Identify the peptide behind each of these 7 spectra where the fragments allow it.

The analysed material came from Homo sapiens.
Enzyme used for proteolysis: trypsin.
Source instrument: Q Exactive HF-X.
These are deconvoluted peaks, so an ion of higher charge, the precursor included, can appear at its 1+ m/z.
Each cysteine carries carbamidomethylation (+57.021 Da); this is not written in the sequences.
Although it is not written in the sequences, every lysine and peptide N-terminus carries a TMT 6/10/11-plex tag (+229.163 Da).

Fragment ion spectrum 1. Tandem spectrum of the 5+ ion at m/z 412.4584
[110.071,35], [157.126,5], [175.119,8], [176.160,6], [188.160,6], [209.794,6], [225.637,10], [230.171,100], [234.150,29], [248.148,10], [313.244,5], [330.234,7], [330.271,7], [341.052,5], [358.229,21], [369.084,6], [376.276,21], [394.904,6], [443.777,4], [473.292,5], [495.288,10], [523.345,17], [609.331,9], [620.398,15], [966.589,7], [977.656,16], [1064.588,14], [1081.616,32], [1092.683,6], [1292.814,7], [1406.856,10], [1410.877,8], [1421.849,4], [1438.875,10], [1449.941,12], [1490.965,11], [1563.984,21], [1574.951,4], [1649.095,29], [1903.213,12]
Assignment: QHNKDKPFK, confident
Peaks accounted for:
ion	m/z
imm H	110.07
intact tag	230.17
b2 2+	248.15
a1	330.23
b1	358.23
y1	376.28
internal KD	473.29
b2	495.29
y2	523.35
b3	609.33
y3	620.40
b4	966.59
y4	977.66
b5-NH3	1064.59
b5	1081.62
y5	1092.68
a6	1410.88
b6-NH3	1421.85
b6	1438.88
y6	1449.94
y7	1563.98

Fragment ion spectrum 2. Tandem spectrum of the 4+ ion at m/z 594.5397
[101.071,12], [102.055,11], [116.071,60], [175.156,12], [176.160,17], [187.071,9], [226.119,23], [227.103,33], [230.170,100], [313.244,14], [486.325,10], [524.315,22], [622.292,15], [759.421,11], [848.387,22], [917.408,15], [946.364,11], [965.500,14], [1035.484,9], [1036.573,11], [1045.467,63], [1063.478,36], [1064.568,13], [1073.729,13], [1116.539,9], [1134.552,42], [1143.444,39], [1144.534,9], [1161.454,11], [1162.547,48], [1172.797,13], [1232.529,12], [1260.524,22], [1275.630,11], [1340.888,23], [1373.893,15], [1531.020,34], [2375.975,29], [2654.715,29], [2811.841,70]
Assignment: S(+79.97)RS(+79.97)PESQVIGENTKQP, fairly confident
Peaks accounted for:
ion	m/z
imm Q	101.07
imm E	102.06
y1	116.07
y2-H2O	226.12
y2-NH3	227.10
intact tag	230.17
b3-H3PO4	622.29
b5-H3PO4	848.39
b5	946.36
b7-H3PO4	1063.48
b7-H2O	1143.44
b7	1161.45
b8-H3PO4	1162.55
a8	1232.53
b8	1260.52
b9-H3PO4	1275.63

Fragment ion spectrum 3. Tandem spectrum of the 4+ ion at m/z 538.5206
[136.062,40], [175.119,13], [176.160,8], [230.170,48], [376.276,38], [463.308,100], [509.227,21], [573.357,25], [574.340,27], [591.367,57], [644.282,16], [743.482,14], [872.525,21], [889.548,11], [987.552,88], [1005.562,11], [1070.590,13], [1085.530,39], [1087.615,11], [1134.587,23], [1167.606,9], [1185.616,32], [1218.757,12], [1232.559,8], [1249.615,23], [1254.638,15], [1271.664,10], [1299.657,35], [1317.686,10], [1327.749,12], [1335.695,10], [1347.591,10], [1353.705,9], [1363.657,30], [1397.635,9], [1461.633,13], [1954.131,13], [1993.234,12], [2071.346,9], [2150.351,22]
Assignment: SKS(+79.97)EDM(+15.99)DNVQSK, leaning; else S(+79.97)KSEDM(+15.99)DNVQSK, doubtful
The peaks do not settle the modification site.
Peaks accounted for for the first candidate:
ion	m/z
intact tag	230.17
y1	376.28
y2	463.31
y3-H2O	573.36
y3-NH3	574.34
y3	591.37
b3-H3PO4	743.48
b4-H3PO4	872.53
b5-H3PO4	987.55
b5	1085.53
b6-H3PO4	1134.59
b6	1232.56
b7-H3PO4	1249.62
b7	1347.59
b8-H3PO4	1363.66
b8-CH4SO	1397.64
b8	1461.63

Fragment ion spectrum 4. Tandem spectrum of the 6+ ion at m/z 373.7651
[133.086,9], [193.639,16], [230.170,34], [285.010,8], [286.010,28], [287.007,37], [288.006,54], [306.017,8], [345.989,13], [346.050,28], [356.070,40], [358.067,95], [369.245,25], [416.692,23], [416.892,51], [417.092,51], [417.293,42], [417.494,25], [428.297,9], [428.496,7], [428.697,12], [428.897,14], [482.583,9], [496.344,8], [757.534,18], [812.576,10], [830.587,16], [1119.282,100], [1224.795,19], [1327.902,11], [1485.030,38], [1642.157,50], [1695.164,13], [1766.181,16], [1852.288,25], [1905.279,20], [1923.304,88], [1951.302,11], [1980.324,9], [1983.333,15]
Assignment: RPLPKKPKK, fairly confident
Peaks accounted for:
ion	m/z
b1 2+	193.64
intact tag	230.17
y3-H2O	812.58
y3	830.59
parent 2+	1119.28
y6	1642.16
y8	1852.29

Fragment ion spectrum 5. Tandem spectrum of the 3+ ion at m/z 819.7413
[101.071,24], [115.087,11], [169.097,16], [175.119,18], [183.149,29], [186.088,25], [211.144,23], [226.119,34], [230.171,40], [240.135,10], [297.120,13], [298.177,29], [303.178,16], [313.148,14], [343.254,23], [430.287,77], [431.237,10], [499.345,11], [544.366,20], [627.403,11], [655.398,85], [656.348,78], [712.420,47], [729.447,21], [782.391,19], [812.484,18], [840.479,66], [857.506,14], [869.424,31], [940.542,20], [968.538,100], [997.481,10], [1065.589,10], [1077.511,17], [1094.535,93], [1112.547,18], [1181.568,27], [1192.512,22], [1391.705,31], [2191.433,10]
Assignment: LSPQGQQPLSPQSGS(+79.97)PQQQR, confident
Peaks accounted for:
ion	m/z
imm Q	101.07
y1	175.12
internal PL-CO	183.15
internal QG	186.09
internal PL	211.14
internal PQ	226.12
intact tag	230.17
internal PLS	298.18
y2	303.18
internal SPQ	313.15
b1	343.25
b2	430.29
y3	431.24
a3	499.35
a4	627.40
b4	655.40
y5	656.35
b5	712.42
y7-H3PO4	782.39
a6	812.48
b6	840.48
y8-H3PO4	869.42
a7	940.54
b7	968.54
y9-H3PO4	997.48
b8	1065.59
y10-H3PO4	1094.54
y11-H3PO4	1181.57
y10	1192.51
y13-H3PO4	1391.71

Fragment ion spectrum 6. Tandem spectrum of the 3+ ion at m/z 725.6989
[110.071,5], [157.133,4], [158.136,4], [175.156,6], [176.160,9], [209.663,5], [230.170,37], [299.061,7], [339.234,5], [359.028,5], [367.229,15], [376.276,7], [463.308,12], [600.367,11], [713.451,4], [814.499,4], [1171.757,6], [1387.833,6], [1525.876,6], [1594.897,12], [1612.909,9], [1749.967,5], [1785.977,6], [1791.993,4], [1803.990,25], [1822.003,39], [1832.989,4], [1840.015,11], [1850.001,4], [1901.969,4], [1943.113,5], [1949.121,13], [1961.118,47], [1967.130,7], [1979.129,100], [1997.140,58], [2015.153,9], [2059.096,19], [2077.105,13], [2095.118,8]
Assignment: HS(+79.97)SS(+79.97)SEKTLHSK, doubtful; else HS(+79.97)S(+79.97)SSEKTLHSK, doubtful; else HSS(+79.97)S(+79.97)SEKTLHSK, doubtful
The peaks do not settle the modification site.
Peaks accounted for for the first candidate:
ion	m/z
imm H	110.07
intact tag	230.17
a1	339.23
b1	367.23
y1	376.28
y2	463.31
y3	600.37
y4	713.45
y5	814.50
y6	1171.76
y8	1387.83

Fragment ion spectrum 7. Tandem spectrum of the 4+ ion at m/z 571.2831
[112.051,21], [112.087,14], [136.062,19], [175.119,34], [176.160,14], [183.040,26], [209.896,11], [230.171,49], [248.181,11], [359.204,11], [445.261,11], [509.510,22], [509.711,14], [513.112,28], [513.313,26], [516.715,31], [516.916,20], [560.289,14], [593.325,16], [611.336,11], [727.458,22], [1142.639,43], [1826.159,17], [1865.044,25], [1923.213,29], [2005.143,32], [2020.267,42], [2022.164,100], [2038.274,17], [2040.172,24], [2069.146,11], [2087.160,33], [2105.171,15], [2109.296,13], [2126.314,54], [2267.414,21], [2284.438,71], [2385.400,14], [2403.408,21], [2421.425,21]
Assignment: TNT(+79.97)M(+15.99)NGSKS(+79.97)PVISRR, doubtful; else TNTM(+15.99)NGS(+79.97)KS(+79.97)PVISRR, doubtful; else TNT(+79.97)M(+15.99)NGS(+79.97)KSPVISRR, doubtful
The peaks do not settle the modification site.
Peaks accounted for for the first candidate:
ion	m/z
imm R-NH3	112.09
y1	175.12
intact tag	230.17
b2	445.26
y6	727.46